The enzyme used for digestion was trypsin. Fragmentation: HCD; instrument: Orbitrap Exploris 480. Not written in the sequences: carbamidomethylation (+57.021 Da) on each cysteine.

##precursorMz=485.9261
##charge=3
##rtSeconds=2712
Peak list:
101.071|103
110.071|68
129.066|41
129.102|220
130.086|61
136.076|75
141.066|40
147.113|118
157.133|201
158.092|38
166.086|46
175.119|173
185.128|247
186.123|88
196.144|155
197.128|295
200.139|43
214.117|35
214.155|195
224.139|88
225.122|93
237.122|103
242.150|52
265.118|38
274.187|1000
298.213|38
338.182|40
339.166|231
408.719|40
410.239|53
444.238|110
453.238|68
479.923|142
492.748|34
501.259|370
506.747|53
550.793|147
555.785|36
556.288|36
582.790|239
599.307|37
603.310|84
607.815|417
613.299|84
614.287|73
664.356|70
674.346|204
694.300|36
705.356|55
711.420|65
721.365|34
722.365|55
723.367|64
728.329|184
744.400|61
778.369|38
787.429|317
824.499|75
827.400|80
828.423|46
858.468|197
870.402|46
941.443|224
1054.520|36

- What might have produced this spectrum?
  QLNVNASSRPDVR (0.99)

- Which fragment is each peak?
  a1+ at 101.071; y1-NH3+ at 158.092; y1+ at 175.119; internal NV-CO at 186.123; internal NV at 214.117; a2+ at 214.155; b2-H2O+ at 224.139; b2-NH3+ at 225.122; b2+ at 242.150; y2+ at 274.187; b3-H2O+ at 338.182; b3-NH3+ at 339.166; y7++ at 408.719; y8++ at 444.238; parent-H2O+++ at 479.923; y9-NH3++ at 492.748; y9++ at 501.259; y10++ at 550.793; b11-H2O++ at 582.790; y11-NH3++ at 599.307; y11++ at 607.815; y12++ at 664.356
Apparently also in the isolation window: IALAQEAQK, charge 2, m/z 486.28; its peaks: y1+ at 147.113; b2+ at 185.128; b3+ at 298.213; y5+ at 603.310; y6+ at 674.346; y7+ at 787.429; y8+ at 858.468